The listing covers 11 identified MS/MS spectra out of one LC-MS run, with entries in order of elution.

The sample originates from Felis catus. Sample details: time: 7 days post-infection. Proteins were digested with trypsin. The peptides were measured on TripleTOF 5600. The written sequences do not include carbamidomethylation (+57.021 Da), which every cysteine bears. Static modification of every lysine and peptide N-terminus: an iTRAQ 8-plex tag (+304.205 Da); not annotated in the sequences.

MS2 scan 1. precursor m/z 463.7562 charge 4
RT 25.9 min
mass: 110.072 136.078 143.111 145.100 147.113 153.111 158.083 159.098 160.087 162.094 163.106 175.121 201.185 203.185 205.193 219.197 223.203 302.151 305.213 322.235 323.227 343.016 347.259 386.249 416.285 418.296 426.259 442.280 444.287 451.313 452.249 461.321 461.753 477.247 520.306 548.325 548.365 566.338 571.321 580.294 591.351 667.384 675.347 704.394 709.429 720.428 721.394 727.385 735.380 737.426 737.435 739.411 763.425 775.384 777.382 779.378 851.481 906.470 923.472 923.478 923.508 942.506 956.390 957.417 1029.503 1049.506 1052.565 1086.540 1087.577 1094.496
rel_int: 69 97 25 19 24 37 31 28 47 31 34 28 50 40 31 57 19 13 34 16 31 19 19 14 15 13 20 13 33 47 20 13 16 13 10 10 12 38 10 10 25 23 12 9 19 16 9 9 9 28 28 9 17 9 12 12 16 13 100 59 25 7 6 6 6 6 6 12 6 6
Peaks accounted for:
- 451.313: y1
- 566.338: y2
- 667.384: y3
- 923.478: b5
- 1086.540: b6
- 548.325: y2-H2O
- 591.351: b2-NH3
- 709.429: a3
Ranked matches:
#1 RFEADYVTDK - 99%
PTMs: only the fixed ones
Elemental formula: C69[13C]14H130N20[15N]2O25
Calculated mass: 1850.9988 Da
Precursor error: -1.7 ppm
Intensity explained: 14%
Cleavages seen: 5 of 9
Source protein: Motile sperm domain containing 2 (MOSPD2, A0ABI7VZE0)
Taxon: Felis catus
Stretches of unproven order: R1-D5

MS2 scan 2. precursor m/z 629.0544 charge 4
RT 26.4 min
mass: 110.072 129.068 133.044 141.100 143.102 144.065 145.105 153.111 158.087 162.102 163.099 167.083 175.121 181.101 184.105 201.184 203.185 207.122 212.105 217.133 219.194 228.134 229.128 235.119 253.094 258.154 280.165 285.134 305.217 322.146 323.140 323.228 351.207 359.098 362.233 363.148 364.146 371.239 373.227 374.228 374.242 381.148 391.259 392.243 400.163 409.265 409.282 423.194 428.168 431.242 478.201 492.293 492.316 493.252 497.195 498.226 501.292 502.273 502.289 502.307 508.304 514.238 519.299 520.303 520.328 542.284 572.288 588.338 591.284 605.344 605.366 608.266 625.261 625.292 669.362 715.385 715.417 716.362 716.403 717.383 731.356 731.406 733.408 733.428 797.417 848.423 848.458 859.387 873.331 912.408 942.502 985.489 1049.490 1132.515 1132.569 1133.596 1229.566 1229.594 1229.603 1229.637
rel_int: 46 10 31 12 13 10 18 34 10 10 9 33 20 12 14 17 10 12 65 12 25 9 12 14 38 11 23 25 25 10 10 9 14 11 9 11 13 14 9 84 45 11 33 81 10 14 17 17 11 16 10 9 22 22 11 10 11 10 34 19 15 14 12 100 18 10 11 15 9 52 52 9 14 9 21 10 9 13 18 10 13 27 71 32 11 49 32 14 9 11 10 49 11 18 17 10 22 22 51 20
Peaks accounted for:
- 175.121: y1
- 572.288: y4
- 669.362: y5
- 797.417: y6
- 1049.490: y8
- 392.243: b1
- 520.303: b2
- 731.406: b4
- 731.356: b16³⁺
- 258.154: y2-CH4SO
- 371.239: y3-CH4SO
- 733.408: y6-CH4SO
- 1132.569: y9-CH4SO
- 502.289: b2-H2O
- 942.502: b6-NH3
- 492.316: a2
- 110.072: imm H
- 133.044: imm C(cam)
Ranked matches:
#1 SQPNLDTCPFHDQPHLM[Oxidation]R - 99%
PTMs: oxidation on M17
Elemental formula: C100[13C]7H165N32[15N]O33S2
Calculated mass: 2512.1894 Da
Precursor error: -0.4 ppm
Intensity explained: 26%
Cleavages seen: 9 of 17
Source protein: Cystatin C (CST3, D5MTH1)
Taxon: Felis catus
Stretches of unproven order: P3-N4, L5-F10, H11-D12, H15-L16

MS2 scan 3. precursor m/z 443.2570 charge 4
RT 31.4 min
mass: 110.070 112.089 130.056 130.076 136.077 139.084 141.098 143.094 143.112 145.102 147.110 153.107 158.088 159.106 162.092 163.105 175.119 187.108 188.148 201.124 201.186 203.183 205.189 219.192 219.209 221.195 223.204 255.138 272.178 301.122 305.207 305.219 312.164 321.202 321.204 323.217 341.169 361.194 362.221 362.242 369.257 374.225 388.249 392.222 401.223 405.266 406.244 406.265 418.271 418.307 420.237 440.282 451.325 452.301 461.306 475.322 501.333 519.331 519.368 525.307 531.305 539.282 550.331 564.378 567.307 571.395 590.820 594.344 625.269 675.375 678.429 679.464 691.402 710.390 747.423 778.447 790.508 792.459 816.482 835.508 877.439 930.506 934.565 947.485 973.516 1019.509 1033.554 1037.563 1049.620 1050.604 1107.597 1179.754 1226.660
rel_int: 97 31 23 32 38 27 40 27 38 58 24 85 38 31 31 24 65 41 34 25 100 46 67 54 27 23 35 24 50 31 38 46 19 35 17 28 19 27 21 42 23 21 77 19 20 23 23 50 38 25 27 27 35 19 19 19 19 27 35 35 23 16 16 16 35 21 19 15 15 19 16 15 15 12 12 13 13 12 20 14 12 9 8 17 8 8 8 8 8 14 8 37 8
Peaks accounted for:
- 175.119: y1
- 835.508: y4
- 934.565: y5
- 1049.620: y6
- 525.307: y6²⁺
- 590.820: y7²⁺
- 406.265: b1
- 501.333: b2-H2O
Ranked matches:
#1 TLAMDVMKPR - 90%
PTMs: only the fixed ones
Elemental formula: C63[13C]14H136N20[15N]2O20S2
Calculated mass: 1769.0153 Da
Precursor error: -9.3 ppm
Intensity explained: 8%
Cleavages seen: 6 of 9
Source protein: Chloride channel protein (CLCN4, A0ABI7W8K9)
Taxon: Felis catus
Stretches of unproven order: L2-A3, M7-P9

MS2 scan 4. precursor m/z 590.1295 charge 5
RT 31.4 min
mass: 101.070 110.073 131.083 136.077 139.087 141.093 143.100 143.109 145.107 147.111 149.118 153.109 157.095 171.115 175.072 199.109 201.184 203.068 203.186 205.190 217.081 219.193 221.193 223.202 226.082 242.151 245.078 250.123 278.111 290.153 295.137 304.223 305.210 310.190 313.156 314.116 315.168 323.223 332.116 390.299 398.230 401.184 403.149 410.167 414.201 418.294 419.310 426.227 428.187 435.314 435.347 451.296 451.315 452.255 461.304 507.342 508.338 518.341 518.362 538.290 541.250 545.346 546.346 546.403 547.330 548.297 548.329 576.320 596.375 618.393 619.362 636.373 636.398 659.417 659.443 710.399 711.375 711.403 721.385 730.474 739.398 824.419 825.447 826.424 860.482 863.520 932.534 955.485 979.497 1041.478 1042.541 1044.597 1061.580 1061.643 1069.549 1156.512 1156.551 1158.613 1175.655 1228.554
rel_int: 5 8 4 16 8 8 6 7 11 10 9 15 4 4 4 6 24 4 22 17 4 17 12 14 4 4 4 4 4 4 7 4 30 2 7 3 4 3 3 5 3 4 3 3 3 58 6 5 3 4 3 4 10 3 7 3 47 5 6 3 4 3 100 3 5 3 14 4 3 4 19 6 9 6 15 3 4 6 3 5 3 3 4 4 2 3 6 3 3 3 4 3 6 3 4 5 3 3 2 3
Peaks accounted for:
- 451.315: y1
- 508.338: y2
- 636.398: y3
- 863.520: y5
- 1061.643: y7
- 418.294: b1
- 546.346: b2
- 659.443: b3
- 730.474: b4
- 932.534: b6
- 1061.580: b7
- 1042.541: b13²⁺
- 619.362: y3-NH3
- 310.190: y3-NH3²⁺
- 1044.597: y7-NH3
- 1158.613: b8-NH3
- 390.299: a1
- 518.362: a2
- 175.072: int SD-CO
- 199.109: int PT
- 203.068: int SD
- 217.081: int DE-CO
- 242.151: int QI
- 245.078: int DE
- 278.111: int NY
- 548.329: int KD
- 101.070: imm Q
- 136.077: imm Y
- 305.210: intact tag
Ranked matches:
#1 LQIASDENYKDPTNLQGK - 99%
PTMs: only the fixed ones
Elemental formula: C108[13C]21H212N33[15N]3O41
Calculated mass: 2945.6226 Da
Precursor error: -3.9 ppm
Intensity explained: 50%
Cleavages seen: 11 of 17
Source protein: Spectrin alpha, non-erythrocytic 1 (SPTAN1, A0ABI8AFI9)
Taxon: Felis catus
Stretches of unproven order: S5-D6, N8-D11, P12-T13, N14-L15

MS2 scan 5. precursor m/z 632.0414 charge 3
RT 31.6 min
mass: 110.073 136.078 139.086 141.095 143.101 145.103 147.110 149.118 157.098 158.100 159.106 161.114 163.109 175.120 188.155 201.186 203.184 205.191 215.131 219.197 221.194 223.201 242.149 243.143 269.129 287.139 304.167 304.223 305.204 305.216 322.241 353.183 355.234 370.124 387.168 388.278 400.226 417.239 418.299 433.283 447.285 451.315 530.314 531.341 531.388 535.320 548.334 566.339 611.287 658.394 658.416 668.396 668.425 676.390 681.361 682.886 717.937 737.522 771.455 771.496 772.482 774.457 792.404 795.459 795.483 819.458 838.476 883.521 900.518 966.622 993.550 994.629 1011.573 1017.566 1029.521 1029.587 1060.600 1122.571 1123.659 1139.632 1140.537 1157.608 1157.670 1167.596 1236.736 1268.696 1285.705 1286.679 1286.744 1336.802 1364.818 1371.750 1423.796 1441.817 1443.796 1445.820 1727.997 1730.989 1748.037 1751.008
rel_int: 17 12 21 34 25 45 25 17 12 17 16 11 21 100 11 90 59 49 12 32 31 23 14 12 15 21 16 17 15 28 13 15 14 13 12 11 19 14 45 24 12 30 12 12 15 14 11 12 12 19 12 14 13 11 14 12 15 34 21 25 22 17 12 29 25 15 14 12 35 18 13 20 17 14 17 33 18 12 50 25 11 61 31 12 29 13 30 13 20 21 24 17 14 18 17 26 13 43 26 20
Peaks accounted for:
- 175.120: y1
- 304.167: y2
- 417.239: y3
- 658.394: y5
- 900.518: y7
- 1157.608: y9
- 737.522: b1
- 433.283: b2²⁺
- 994.629: b3
- 1123.659: b4
- 1236.736: b5
- 1364.818: b6
- 287.139: y2-NH3
- 400.226: y3-NH3
- 966.622: a3
- 1336.802: a6
- 355.234: int LQL
- 305.216: intact tag
Ranked matches:
#1 KQEELQLLER - 99%
PTMs: only the fixed ones
Elemental formula: C69[13C]14H144N22[15N]2O25
Calculated mass: 1893.1145 Da
Precursor error: -6.4 ppm
Intensity explained: 25%
Cleavages seen: 9 of 9
Source protein: Plectin (PYGM, A0ABI7VTX6)
Taxon: Felis catus
Stretches of unproven order: none

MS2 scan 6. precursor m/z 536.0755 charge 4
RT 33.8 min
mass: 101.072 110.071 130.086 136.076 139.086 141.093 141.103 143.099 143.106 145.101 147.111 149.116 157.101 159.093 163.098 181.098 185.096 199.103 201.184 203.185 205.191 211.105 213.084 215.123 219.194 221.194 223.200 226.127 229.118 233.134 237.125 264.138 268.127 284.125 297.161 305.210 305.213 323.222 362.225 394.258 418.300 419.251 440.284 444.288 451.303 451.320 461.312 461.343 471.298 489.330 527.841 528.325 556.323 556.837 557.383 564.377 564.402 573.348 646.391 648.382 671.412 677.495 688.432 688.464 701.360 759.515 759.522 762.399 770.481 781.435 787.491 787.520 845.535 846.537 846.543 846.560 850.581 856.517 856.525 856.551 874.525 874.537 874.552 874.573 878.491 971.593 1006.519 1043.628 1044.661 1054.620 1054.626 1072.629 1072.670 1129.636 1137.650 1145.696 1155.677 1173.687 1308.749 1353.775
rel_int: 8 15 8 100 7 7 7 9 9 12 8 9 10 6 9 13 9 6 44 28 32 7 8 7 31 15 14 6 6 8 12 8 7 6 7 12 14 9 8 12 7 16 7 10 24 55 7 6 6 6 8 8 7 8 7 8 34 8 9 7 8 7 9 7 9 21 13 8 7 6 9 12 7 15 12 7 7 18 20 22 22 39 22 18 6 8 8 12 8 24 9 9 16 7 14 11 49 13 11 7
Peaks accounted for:
- 451.320: y1
- 564.402: y2
- 677.495: y3
- 461.312: b1
- 688.432: b3
- 787.520: b4
- 394.258: b4²⁺
- 874.537: b5
- 971.593: b6
- 1072.629: b7
- 1173.687: b8
- 671.412: b3-NH3
- 770.481: b4-NH3
- 856.525: b5-H2O
- 1054.626: b7-H2O
- 1155.677: b8-H2O
- 759.515: a4
- 846.543: a5
- 1145.696: a8
- 101.072: imm Q
- 136.076: imm Y
- 305.213: intact tag
Ranked matches:
#1 RINVSPTTYQLLK - 99%
PTMs: only the fixed ones
Elemental formula: C83[13C]14H165N25[15N]2O26
Calculated mass: 2140.2829 Da
Precursor error: -4.7 ppm
Intensity explained: 35%
Cleavages seen: 10 of 12
Source protein: guanylate cyclase (GUCY1A2, A0ABI7XTN8)
Taxon: Felis catus
Stretches of unproven order: I2-N3, Y9-Q10

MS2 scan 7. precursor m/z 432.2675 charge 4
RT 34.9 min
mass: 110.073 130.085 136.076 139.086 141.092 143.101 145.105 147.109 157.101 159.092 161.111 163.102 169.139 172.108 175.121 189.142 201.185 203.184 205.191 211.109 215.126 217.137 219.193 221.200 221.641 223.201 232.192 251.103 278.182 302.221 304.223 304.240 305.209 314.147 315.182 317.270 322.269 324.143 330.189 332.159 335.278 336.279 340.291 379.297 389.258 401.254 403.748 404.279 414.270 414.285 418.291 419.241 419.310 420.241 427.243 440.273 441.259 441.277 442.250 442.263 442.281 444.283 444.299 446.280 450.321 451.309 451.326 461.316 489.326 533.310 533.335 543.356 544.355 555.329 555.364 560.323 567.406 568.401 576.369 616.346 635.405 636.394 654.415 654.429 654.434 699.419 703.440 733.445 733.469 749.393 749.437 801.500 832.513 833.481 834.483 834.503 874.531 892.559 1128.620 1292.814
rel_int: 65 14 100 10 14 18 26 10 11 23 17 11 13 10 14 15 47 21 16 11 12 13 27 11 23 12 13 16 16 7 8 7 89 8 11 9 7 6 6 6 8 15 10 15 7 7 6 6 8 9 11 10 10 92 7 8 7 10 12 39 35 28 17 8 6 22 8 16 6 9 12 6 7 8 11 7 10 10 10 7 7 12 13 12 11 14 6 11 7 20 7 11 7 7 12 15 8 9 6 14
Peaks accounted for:
- 451.326: y1
- 442.263: b1
- 221.641: b1²⁺
- 555.364: b2
- 278.182: b2²⁺
- 654.429: b3
- 801.500: b4
- 401.254: b4²⁺
- 414.270: a1
- 110.073: imm H
- 136.076: imm Y
Ranked matches:
#1 HIVFYPTLK - 85%
PTMs: only the fixed ones
Elemental formula: C70[13C]14H132N18[15N]2O18
Calculated mass: 1725.0439 Da
Precursor error: -1.7 ppm
Intensity explained: 20%
Cleavages seen: 5 of 8
Stretches of unproven order: Y5-L8

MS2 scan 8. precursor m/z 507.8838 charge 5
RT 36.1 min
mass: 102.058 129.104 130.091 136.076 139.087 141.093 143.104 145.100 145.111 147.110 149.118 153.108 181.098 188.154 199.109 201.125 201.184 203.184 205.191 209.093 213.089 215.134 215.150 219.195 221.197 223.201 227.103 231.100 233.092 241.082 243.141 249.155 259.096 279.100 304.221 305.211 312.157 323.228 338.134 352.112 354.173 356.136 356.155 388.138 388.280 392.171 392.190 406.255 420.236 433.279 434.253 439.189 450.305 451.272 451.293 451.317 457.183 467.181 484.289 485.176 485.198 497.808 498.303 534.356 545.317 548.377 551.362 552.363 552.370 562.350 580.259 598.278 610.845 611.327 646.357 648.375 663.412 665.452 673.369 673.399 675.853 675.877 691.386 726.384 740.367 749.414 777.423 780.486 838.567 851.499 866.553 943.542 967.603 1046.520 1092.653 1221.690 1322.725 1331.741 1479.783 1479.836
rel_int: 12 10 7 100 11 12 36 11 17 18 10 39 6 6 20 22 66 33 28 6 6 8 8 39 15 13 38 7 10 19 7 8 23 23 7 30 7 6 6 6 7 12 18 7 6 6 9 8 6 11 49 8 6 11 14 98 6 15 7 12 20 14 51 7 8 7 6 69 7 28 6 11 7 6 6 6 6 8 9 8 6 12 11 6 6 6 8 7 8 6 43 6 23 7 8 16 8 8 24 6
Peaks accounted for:
- 451.317: y1
- 552.363: y2
- 665.452: y3
- 780.486: y4
- 943.542: y5
- 434.253: b1
- 866.553: b2
- 498.303: b3²⁺
- 1092.653: b4
- 1221.690: b5
- 675.877: b6²⁺
- 1479.783: b7
- 534.356: y2-H2O
- 406.255: a1
- 838.567: a2
- 967.603: a3
- 388.138: int EEE
- 136.076: imm Y
- 305.211: intact tag
Ranked matches:
#1 EKEPEEELYDLTK - 99%
PTMs: only the fixed ones
Elemental formula: C92[13C]21H183N24[15N]3O37
Calculated mass: 2534.3884 Da
Precursor error: -2.3 ppm
Intensity explained: 36%
Cleavages seen: 12 of 12
Source protein: PH domain-containing protein (FERMT3, A0ABI8AMF2)
Taxon: Felis catus
Stretches of unproven order: none

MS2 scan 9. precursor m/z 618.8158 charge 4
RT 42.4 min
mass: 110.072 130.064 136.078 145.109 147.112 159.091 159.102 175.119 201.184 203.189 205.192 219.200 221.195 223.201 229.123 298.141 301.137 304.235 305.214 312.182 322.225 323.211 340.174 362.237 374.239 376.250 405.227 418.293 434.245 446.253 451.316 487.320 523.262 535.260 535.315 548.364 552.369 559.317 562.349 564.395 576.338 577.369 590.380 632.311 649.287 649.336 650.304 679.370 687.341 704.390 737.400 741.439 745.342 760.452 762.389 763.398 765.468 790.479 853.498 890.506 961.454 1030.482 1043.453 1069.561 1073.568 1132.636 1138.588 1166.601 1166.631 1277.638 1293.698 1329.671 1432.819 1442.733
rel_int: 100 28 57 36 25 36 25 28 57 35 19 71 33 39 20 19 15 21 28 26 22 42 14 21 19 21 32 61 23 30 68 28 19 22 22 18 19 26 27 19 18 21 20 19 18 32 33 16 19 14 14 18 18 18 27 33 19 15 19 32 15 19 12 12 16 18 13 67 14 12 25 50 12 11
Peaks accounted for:
- 175.119: y1
- 535.260: y5
- 762.389: y7
- 1030.482: y9
- 576.338: b2
- 890.506: b5
- 1166.601: b7
- 1329.671: b8
- 1442.733: b9
- 559.317: b2-NH3
- 110.072: imm H
- 136.078: imm Y
- 305.214: intact tag
Ranked matches:
#1 RDISNFEYLMHLNTMAGR - 90%
PTMs: only the fixed ones
Elemental formula: C100[13C]7H170N31[15N]O31S2
Calculated mass: 2471.2356 Da
Precursor error: -0.6 ppm
Intensity explained: 24%
Cleavages seen: 8 of 17
Source protein: WDFY family member 4 (WDFY4, A0ABI7WG71)
Taxon: Felis catus
Stretches of unproven order: R1-D2, I3-N5, F6-E7, M10-H11, L12-N13, T14-G17

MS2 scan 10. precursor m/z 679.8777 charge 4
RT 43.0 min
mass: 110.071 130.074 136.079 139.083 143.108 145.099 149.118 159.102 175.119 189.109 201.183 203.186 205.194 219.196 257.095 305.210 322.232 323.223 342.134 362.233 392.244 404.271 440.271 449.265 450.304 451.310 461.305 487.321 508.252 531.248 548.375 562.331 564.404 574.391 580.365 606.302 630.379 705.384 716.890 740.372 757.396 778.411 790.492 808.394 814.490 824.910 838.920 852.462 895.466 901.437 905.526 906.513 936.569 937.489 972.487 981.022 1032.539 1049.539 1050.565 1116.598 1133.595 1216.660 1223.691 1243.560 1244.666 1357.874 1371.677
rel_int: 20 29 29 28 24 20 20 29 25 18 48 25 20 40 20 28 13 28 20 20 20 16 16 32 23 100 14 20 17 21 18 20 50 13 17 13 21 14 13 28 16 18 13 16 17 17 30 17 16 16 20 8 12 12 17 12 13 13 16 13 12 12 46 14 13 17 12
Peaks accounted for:
- 451.310: y1
- 564.404: y2
- 814.490: y4
- 392.244: b1
- 449.265: b2
- 716.890: b7²⁺
- 838.920: b9²⁺
- 895.466: b10²⁺
- 1133.595: b14²⁺
- 305.210: intact tag
Ranked matches:
#1 SGYQMEKDELLSYIK - 99%
PTMs: only the fixed ones
Elemental formula: C101[13C]21H198N27[15N]3O36S
Calculated mass: 2715.4921 Da
Precursor error: -3.8 ppm
Intensity explained: 22%
Cleavages seen: 8 of 14
Source protein: tRNA nucleotidyl transferase 1 (TRNT1, A0ABI7W1L8)
Taxon: Felis catus
Stretches of unproven order: Y3-K7, D8-E9, S12-Y13

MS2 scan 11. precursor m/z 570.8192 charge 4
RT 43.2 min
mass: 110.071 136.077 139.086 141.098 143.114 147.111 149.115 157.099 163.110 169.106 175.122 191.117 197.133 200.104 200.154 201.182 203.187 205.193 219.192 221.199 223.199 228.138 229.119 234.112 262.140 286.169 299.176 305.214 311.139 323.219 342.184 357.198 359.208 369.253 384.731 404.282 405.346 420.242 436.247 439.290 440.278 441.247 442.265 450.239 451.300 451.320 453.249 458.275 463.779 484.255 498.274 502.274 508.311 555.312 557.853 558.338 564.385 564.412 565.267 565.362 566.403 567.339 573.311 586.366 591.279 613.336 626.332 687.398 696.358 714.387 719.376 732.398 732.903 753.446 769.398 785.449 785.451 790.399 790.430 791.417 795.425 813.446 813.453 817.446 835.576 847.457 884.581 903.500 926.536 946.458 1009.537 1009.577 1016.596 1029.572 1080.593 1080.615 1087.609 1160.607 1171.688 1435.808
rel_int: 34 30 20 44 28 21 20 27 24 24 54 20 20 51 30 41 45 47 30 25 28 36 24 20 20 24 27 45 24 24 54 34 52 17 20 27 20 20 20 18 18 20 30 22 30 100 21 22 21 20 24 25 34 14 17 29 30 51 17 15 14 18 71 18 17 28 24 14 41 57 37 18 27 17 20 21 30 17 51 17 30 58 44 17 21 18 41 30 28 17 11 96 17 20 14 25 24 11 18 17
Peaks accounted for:
- 175.122: y1
- 502.274: y4
- 573.311: y5
- 817.446: y7
- 369.253: b1²⁺
- 884.581: b2
- 508.311: b3²⁺
- 557.853: b4²⁺
- 586.366: b5²⁺
- 732.398: b7²⁺
- 136.077: imm Y
- 305.214: intact tag
- 732.903: b7²⁺ 13C
Ranked matches:
#1 KFMVGYEMLAQAQR - 90%
PTMs: only the fixed ones
Elemental formula: C88[13C]14H166N26[15N]2O26S2
Calculated mass: 2279.2380 Da
Precursor error: +4.3 ppm
Intensity explained: 14%
Cleavages seen: 9 of 13
Source protein: UDP-glucose--hexose-1-phosphate uridylyltransferase (GALT, A0ABI7XJB3)
Taxon: Felis catus
Stretches of unproven order: Y6-E7, M8-L9, Q11-Q13